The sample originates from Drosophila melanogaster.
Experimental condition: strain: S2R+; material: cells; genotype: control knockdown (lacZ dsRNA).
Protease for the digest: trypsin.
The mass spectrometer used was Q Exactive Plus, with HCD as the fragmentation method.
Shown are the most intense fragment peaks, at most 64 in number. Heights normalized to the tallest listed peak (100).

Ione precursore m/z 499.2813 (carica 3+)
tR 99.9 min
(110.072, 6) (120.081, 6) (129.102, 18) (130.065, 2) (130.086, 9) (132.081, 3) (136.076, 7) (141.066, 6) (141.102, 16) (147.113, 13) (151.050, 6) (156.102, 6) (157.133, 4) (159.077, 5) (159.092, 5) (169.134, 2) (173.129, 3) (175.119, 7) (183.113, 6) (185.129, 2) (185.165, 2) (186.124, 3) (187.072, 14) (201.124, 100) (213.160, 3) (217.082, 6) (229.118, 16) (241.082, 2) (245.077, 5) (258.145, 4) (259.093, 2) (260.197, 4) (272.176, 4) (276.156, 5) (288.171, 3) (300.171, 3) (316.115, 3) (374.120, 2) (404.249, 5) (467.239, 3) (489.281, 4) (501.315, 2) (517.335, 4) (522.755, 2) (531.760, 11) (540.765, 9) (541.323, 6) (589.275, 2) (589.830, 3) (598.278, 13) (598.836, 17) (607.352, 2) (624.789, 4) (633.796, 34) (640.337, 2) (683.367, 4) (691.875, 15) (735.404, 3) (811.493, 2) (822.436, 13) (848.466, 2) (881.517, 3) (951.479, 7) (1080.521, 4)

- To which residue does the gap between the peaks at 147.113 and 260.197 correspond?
  The gap is 113.084, which matches leucine or isoleucine (L/I), residue mass 113.084.

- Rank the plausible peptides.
  IWDTVNKEHLLK
Match probability: 0.99

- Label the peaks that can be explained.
  110.07: imm. H, 129.10: y1-H2O+, 130.09: y1-NH3+, 147.11: y1+, 159.09: imm. W, 260.20: y2+, 272.18: a2+, 300.17: b2+, 541.32: y9++, 589.83: y10-H2O++, 598.84: y10++, 683.37: y11-NH3++, 691.88: y11++, 881.52: y7+

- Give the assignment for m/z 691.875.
  The m/z 691.875 peak is y11++, meaning the last 11 residues (WDTVNKEHLLK), charge 2+.

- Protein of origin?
  Actin-interacting protein 1 (flr, Q9VU68), residues 90 to 101 (other genes whose proteins hold it: 1).